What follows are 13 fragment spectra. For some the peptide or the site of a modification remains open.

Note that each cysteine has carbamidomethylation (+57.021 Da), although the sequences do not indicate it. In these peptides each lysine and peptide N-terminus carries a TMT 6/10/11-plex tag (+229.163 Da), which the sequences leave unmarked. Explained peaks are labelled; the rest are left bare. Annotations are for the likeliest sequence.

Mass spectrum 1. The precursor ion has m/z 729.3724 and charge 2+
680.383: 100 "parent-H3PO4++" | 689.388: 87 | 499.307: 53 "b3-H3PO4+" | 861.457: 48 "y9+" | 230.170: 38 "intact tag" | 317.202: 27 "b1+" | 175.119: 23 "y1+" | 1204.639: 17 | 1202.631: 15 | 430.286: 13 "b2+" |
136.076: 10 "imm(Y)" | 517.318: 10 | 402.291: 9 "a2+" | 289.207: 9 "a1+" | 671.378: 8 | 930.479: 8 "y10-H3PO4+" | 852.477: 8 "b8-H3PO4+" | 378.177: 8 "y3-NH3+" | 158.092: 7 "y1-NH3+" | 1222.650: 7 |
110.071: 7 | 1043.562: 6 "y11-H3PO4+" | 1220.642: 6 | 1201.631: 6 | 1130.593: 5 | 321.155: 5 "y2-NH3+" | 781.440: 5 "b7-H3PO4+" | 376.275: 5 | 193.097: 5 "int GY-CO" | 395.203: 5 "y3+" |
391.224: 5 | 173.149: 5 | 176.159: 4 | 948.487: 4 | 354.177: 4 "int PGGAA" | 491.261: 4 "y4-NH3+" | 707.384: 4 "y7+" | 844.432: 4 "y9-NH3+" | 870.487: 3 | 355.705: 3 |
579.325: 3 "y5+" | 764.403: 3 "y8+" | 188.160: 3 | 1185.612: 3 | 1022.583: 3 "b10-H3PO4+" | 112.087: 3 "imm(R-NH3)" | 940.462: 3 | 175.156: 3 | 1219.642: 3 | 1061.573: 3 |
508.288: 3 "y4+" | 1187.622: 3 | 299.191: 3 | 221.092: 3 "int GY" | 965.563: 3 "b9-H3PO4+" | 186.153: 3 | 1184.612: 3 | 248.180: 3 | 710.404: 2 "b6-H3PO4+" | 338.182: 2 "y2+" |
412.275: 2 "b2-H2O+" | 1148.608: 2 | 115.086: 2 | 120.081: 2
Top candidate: SLS[Phospho]PGGAALGYR
Confidence: 99%
Explained intensity: 64%
From protein: RNA-binding protein 15 (Rbm15, M0R3Z8)
Organism: Rattus norvegicus
Order not shown by the fragments: G6-A7

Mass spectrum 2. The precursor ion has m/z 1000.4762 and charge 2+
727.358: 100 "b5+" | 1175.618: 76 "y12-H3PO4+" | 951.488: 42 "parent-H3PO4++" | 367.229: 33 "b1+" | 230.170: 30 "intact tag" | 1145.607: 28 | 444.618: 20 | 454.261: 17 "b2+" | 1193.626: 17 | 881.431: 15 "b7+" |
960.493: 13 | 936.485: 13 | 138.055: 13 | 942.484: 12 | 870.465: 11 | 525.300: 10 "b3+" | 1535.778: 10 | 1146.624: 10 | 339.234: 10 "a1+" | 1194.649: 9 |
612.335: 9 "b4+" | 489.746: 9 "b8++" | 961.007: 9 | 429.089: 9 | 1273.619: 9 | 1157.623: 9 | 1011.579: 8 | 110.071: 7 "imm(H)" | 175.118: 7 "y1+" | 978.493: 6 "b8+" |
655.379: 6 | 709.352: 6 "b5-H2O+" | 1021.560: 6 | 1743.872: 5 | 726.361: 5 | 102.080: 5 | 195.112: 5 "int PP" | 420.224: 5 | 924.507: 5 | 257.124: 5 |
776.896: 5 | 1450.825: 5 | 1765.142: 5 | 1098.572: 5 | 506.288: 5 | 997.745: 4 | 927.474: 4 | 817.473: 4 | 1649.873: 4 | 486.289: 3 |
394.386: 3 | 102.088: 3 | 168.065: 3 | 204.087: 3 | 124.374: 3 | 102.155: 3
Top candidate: HSASDPGPPPVVNS[Phospho]SSR
Confidence: 35%
Lower-ranked matches: HSASDPGPPPVVNSSS[Phospho]R, probability 30%; HSASDPGPPPVVNSS[Phospho]SR, probability 30%
The peaks do not settle the modification site.
From protein: MIA SH3 domain ER export factor 3 (Mia3, A0ABK0LMS4)
Organism: Rattus norvegicus

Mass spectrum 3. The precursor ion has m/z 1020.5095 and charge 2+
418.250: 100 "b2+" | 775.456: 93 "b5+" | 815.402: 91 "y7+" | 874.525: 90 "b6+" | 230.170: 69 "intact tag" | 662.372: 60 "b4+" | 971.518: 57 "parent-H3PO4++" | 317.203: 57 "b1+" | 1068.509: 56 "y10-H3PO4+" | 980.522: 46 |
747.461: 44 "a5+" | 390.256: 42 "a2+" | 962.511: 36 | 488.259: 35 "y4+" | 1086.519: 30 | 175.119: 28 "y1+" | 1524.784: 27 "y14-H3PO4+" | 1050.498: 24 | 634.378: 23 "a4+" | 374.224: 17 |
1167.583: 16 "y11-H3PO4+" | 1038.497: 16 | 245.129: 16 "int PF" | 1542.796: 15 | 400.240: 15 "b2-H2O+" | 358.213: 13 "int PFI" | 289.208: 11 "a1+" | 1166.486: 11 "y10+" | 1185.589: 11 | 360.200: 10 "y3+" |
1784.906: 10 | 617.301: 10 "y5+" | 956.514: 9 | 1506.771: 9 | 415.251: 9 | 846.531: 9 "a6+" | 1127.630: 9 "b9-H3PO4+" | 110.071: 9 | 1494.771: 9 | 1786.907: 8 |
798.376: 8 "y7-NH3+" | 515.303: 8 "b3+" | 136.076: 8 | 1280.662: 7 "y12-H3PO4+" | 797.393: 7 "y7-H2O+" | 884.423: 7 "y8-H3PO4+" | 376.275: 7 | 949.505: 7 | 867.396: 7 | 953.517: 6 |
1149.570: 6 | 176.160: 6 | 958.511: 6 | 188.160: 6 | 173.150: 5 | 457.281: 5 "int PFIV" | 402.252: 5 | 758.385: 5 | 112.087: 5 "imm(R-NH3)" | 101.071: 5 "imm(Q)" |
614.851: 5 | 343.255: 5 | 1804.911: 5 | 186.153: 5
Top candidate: STPFIVPSS[Phospho]PTEQGQR
Confidence: 95%
Explained intensity: 75%
From protein: TP53-binding protein 1 (Tp53bp1, F1M842)
Organism: Rattus norvegicus
Order not shown by the fragments: P7-S9, P10-T11, G14-Q15

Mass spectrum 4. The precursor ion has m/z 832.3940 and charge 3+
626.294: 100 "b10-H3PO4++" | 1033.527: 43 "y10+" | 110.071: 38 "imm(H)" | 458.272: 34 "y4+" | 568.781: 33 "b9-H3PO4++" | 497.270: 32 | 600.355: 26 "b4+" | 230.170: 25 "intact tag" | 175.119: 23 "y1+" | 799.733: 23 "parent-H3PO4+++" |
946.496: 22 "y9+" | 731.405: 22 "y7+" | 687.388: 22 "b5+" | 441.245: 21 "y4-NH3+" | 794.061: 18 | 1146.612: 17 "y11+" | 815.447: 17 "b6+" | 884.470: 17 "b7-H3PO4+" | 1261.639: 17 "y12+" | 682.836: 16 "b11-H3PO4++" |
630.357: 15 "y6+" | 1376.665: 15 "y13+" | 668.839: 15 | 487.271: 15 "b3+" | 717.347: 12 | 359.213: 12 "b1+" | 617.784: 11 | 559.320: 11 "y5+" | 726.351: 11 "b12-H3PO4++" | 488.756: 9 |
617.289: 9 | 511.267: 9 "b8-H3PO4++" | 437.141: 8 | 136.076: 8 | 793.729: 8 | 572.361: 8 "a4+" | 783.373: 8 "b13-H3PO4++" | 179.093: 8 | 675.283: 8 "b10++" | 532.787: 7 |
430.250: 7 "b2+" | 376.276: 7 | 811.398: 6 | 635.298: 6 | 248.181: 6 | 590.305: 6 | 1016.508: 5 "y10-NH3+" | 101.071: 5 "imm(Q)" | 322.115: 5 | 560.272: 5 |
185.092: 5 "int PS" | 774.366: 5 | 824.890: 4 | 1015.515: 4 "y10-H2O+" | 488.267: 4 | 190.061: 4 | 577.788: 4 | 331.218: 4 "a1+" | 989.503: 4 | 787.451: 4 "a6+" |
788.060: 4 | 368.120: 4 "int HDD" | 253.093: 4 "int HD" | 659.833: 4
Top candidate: EAGLSQS[Phospho]HDDLSNTTATPSVR
Confidence: 99%
Explained intensity: 75%
From protein: C2CD2-like (C2cd2l, F7EUW3)
Organism: Rattus norvegicus
Order not shown by the fragments: S7-H8, N13-T14, P18-V20

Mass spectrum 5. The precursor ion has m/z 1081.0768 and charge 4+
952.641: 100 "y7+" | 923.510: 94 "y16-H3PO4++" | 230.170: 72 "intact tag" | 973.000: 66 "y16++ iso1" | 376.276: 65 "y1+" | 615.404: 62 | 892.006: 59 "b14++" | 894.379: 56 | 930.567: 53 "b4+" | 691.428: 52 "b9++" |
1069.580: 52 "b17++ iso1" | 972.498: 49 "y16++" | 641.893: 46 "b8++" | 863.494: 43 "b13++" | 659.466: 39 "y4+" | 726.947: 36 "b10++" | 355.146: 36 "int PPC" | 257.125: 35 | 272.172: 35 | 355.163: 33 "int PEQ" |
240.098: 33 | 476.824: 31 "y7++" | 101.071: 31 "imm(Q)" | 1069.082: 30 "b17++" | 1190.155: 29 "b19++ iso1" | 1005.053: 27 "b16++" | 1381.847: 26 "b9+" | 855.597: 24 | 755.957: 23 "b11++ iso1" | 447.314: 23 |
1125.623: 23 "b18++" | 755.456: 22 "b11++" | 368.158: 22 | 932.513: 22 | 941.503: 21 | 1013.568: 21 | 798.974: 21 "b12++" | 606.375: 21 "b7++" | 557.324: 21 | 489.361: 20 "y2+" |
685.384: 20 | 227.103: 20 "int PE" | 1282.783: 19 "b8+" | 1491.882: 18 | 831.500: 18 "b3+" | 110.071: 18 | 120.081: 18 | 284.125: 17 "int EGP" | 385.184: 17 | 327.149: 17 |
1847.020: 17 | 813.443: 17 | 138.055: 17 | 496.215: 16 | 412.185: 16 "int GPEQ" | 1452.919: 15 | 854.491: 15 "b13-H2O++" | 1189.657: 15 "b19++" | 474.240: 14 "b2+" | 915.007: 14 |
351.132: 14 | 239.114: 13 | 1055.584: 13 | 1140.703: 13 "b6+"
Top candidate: EDKVPLAAVAGSEGPEQLQPPCPSQTGS[Phospho]PPVGLIK
Confidence: 65%
Lower-ranked matches: EDKVPLAAVAGSEGPEQLQPPCPS[Phospho]QTGSPPVGLIK, probability 20%; EDKVPLAAVAGSEGPEQLQPPCPSQT[Phospho]GSPPVGLIK, probability 15%
The peaks do not settle the modification site.

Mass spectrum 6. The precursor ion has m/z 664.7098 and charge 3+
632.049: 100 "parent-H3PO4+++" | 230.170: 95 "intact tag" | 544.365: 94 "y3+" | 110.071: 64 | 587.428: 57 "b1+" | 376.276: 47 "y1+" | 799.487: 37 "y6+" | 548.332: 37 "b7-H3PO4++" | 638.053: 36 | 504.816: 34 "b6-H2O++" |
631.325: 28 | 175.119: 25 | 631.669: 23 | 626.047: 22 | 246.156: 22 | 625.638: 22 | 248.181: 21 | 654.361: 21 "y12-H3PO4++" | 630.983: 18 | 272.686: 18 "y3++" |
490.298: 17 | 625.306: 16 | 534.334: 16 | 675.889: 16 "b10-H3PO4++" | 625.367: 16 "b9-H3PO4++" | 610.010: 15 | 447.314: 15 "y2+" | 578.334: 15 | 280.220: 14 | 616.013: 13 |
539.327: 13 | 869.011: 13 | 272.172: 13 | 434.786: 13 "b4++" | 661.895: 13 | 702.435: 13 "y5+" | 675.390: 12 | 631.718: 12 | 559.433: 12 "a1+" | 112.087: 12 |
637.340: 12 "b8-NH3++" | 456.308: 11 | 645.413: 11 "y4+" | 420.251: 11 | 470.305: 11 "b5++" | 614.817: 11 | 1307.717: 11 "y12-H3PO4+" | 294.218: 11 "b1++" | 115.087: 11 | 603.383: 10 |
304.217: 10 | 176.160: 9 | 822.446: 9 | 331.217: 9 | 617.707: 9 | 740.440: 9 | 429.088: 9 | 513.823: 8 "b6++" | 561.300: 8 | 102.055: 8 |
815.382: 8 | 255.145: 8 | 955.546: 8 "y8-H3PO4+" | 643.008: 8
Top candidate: KPPSASS[Phospho]PGTPAK
Confidence: 70%
Lower-ranked matches: KPPSAS[Phospho]SPGTPAK, probability 30%
The peaks do not settle the modification site.

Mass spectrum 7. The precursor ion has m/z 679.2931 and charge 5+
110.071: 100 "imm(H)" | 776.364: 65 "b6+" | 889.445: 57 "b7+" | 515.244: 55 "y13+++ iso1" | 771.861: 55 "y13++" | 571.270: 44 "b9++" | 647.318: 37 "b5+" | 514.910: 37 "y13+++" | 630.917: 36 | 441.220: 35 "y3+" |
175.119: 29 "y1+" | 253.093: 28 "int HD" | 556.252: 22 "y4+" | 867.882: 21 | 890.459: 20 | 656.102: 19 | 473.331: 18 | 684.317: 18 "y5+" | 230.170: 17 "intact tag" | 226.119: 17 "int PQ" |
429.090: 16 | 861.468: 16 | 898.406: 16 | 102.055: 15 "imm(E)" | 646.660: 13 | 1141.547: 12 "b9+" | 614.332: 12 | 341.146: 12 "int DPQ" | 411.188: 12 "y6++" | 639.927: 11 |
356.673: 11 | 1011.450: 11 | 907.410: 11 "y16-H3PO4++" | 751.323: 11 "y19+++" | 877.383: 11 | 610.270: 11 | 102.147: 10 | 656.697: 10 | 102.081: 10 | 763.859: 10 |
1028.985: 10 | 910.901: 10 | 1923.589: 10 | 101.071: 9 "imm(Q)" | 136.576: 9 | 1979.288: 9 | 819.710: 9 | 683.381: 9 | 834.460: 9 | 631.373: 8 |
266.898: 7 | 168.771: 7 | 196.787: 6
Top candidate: GGSSEELHDPQDS[Phospho]SDPARPGNEHQDHER
Confidence: 55%
Lower-ranked matches: GGSSEELHDPQDSS[Phospho]DPARPGNEHQDHER, probability 35%
The peaks do not settle the modification site.
From protein: Isoform 2 of Hepatoma-derived growth factor-related protein 2 (Hdgfl2, Q925G1-2)
Organism: Rattus norvegicus

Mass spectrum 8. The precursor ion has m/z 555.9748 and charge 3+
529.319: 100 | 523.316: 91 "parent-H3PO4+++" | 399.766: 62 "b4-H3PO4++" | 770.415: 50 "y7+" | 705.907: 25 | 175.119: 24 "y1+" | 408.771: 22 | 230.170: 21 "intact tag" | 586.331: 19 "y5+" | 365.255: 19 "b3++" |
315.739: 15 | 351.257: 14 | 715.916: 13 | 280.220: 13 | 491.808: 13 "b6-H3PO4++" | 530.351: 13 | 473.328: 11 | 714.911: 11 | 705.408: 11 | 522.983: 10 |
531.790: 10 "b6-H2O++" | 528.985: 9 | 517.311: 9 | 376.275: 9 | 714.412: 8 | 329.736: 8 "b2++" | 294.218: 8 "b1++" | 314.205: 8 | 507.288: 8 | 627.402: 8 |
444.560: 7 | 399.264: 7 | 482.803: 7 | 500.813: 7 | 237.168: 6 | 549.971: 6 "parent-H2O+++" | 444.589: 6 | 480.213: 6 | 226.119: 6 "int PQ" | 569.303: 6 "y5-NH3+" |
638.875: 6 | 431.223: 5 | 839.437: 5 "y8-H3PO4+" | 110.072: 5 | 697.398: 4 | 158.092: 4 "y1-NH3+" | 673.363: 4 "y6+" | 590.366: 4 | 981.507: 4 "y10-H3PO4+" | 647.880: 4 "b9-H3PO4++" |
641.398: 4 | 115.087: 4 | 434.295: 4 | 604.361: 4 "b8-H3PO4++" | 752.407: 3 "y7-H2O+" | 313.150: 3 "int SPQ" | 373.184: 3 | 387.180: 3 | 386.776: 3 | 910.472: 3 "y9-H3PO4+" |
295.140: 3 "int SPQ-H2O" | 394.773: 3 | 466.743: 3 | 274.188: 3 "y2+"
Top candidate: KAAS[Phospho]PSPQSVR
Confidence: 99%
Explained intensity: 48%
From protein: Serine and arginine repetitive matrix 1 (Srrm1, F7FND9)
Organism: Rattus norvegicus
Order not shown by the fragments: P7-S9

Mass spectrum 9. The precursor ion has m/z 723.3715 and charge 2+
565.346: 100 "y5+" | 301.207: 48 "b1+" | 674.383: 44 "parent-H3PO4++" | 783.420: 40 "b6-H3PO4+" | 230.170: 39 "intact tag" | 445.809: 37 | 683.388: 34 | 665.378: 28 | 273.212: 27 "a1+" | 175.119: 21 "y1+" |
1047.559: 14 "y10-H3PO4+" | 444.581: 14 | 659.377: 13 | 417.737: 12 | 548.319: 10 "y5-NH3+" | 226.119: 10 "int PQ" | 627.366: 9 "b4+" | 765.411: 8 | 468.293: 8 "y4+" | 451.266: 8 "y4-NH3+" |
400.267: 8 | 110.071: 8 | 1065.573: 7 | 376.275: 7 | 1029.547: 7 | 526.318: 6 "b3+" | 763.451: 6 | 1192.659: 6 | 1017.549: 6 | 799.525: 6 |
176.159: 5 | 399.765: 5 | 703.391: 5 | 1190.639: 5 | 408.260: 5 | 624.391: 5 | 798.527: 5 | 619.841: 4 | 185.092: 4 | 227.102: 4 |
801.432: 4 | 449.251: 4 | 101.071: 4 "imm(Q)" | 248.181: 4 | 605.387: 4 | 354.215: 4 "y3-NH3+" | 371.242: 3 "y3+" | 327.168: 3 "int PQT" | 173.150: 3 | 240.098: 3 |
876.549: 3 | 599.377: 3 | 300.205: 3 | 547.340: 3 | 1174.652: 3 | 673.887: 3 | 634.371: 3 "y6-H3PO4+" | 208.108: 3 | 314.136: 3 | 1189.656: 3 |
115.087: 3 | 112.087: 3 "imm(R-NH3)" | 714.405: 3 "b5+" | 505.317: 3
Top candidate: APQTSS[Phospho]PPPVR
Confidence: 98%
Explained intensity: 57%
From protein: Serine and arginine repetitive matrix 1 (Srrm1, F7FND9)
Organism: Rattus norvegicus
Order not shown by the fragments: P2-Q3, P9-V10

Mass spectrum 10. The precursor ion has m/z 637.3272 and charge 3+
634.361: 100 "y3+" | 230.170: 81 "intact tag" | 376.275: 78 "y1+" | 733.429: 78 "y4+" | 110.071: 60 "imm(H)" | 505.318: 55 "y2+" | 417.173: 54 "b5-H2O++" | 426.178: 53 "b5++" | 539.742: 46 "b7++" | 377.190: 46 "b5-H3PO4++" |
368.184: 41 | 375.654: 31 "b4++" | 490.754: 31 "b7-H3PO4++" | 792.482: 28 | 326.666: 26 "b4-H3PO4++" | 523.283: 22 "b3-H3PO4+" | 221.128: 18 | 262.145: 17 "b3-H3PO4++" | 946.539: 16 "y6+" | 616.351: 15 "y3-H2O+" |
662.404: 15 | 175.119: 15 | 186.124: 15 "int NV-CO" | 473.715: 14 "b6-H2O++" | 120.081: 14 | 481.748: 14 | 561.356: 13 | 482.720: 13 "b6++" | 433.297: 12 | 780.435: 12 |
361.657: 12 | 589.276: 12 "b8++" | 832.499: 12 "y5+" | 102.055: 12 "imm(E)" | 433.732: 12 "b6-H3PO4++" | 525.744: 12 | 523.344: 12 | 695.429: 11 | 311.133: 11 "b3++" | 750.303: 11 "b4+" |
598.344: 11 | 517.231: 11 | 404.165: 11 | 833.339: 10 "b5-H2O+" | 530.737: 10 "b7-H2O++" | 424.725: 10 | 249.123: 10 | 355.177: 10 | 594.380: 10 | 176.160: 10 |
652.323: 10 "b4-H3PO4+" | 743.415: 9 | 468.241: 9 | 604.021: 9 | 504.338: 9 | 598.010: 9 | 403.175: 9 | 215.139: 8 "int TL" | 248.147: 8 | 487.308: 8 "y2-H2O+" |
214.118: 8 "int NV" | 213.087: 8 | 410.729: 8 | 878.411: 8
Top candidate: S[Phospho]SHETLNVVEEK
Confidence: 70%
Lower-ranked matches: SS[Phospho]HETLNVVEEK, probability 25%
The peaks do not settle the modification site.
From protein: Erythrocyte membrane protein band 4.1-like 2 (Epb41l2, A0A0G2K162)
Organism: Rattus norvegicus

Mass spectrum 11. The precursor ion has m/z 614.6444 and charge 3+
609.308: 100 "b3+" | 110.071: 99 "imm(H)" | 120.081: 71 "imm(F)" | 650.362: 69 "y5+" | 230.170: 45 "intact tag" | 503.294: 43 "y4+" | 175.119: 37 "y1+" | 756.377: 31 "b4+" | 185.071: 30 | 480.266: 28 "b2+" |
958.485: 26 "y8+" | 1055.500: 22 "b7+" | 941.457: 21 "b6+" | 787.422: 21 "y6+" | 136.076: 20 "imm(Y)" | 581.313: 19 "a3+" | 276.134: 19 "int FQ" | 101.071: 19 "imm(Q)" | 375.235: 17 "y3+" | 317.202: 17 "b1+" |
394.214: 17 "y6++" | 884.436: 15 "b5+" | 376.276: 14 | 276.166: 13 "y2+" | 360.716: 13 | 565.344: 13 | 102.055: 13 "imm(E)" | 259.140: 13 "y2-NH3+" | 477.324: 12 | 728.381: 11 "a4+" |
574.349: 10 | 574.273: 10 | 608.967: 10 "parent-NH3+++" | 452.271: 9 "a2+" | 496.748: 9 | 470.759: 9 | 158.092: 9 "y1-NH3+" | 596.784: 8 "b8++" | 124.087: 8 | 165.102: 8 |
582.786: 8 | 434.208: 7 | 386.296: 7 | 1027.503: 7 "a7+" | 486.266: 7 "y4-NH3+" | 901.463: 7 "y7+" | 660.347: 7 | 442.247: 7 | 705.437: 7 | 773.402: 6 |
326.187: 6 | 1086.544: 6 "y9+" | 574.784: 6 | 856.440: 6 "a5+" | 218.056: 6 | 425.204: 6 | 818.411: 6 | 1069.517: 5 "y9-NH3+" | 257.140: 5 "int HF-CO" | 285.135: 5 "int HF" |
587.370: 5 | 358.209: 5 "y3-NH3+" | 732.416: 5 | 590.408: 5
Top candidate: SYEFQGNHFQVTR
Confidence: 99%
Explained intensity: 80%
Order not shown by the fragments: none

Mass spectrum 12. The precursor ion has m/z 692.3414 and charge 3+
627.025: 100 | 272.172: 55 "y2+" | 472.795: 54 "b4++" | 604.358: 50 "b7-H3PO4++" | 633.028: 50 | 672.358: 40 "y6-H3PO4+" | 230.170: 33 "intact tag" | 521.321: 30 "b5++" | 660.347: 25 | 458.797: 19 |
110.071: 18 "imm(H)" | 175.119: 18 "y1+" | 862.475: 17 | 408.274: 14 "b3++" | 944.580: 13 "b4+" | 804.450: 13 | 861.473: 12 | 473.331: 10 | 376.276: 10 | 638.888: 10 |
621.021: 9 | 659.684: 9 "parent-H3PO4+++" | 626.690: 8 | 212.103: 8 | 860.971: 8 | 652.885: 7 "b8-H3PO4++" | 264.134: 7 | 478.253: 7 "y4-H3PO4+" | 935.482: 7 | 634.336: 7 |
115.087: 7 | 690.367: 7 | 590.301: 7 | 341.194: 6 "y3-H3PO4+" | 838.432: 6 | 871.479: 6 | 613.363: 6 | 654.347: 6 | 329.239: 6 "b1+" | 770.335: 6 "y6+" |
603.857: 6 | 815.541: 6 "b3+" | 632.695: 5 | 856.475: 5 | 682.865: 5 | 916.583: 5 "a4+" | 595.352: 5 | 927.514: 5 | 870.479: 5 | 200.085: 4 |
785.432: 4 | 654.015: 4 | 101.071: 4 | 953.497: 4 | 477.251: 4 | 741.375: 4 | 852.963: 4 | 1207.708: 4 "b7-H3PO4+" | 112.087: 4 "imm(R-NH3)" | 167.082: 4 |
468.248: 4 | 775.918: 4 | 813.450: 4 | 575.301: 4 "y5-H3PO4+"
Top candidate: VKEEPPS[Phospho]PPHS[Phospho]PR
Confidence: 99%
Explained intensity: 46%
Order not shown by the fragments: K2-E3, P6-S7, P8-S11

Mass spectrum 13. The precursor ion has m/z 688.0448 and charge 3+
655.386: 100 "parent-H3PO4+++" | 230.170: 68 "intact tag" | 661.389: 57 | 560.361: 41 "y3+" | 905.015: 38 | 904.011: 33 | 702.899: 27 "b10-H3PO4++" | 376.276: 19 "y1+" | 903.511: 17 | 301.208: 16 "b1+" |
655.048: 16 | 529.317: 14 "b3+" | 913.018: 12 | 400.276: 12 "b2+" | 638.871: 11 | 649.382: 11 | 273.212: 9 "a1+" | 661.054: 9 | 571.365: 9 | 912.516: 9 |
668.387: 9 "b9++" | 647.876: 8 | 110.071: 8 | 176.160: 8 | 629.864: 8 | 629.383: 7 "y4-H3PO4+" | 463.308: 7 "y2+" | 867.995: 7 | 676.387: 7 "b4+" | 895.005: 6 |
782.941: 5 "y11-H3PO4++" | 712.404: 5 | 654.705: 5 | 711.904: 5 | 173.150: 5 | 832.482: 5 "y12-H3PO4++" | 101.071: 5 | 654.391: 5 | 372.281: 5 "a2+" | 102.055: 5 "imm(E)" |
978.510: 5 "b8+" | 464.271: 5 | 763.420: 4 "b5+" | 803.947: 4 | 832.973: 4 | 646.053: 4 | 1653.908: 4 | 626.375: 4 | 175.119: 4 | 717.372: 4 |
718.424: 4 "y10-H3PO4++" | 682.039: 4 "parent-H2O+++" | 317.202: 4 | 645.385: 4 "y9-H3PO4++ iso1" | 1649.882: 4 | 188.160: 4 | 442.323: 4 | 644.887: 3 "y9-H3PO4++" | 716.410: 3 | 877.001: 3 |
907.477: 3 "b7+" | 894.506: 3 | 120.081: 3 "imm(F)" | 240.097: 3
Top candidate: AVEFSSGAKS[Phospho]PSK
Confidence: 99%
Explained intensity: 52%
From protein: Adenomatous polyposis coli protein (Apc, P70478)
Organism: Rattus norvegicus
Order not shown by the fragments: S6-G7

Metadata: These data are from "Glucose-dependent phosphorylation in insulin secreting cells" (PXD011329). The sample was sourced from Rattus norvegicus. enzyme=trypsin. MS/MS acquired on LTQ Orbitrap Elite.